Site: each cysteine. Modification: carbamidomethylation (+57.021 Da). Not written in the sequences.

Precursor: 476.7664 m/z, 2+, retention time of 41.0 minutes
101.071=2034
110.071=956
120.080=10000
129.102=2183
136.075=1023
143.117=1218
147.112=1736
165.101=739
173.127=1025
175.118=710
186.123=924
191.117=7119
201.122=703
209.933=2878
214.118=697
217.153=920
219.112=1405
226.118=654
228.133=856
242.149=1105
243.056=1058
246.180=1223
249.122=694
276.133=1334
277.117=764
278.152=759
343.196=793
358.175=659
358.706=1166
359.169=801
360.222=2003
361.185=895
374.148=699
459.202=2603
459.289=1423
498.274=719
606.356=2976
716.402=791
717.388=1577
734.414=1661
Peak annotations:
ion	m/z
y1 +K	147.112
y2 +V	246.180
y3 +N	360.222
y4 +V	459.289
y5 +F	606.356
y6 +Q	734.414
b2 +AF	219.112
y1-18	129.102
y3-17	343.196
y6-17	717.388
a2	191.117
internal VN-28	186.123
internal VN	214.118
internal FQ	276.133
internal FVN	361.185
imm(Q)	101.071
imm(F)	120.080
Potential peptides:
- AFQFVNVK (secure)
Monoisotopic mass: 951.5178 Da
Error: +0.5 ppm
Cleavages seen: 6 of 7
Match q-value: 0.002
Measured neutral mass: 951.518 Da

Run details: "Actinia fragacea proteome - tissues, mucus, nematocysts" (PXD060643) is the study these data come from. In terms of species, the sample is from Actinia fragacea. The proteins had been digested by trypsin. The spectra were recorded on Q Exactive HF.